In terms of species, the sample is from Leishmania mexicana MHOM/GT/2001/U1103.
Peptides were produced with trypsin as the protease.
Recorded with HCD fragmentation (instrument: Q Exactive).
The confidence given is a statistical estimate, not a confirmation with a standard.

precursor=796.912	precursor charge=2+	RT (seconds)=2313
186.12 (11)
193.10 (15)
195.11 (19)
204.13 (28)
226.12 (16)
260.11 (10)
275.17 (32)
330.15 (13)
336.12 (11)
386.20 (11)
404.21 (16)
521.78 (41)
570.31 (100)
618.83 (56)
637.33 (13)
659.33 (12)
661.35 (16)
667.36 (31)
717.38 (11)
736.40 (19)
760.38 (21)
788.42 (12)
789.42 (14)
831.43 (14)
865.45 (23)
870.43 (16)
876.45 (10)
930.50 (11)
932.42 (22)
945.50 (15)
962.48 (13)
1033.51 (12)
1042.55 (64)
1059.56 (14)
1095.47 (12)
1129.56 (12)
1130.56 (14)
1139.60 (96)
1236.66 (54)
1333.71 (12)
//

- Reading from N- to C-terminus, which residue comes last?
  K, lysine.

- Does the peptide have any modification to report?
  No modifications to list.

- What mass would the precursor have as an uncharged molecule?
  It is 1591.809 Da, since (m/z − 1.00728) × 2 gives that value.

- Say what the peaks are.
  570.31 is y12++ | 1139.60 is y12 | 1042.55 is y11 | 618.83 is y13++ | 1236.66 is y13 | 521.78 is y11++ | 275.17 is y3 | 667.36 is y14++ | 204.13 is y2 | 195.11 is int PP | 404.21 is y4 | 661.35 is y7 | 945.50 is y10 | 789.42 is y8 | 1333.71 is y14 | 186.12 is y2-H2O | 386.20 is y4-H2O | 260.11 is b3

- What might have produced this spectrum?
  GAMPPPPGVQSAVEAGK (0.99)

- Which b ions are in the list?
  b3.

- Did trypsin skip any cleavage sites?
  Zero missed sites.

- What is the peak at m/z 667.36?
  Assignment for m/z 667.36: y14++, i.e. the last 14 residues (PPPPGVQSAVEAGK), charge 2+.

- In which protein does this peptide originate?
  Uncharacterized protein (LMXM_22_0300, E9AVL4), residues 512 to 528.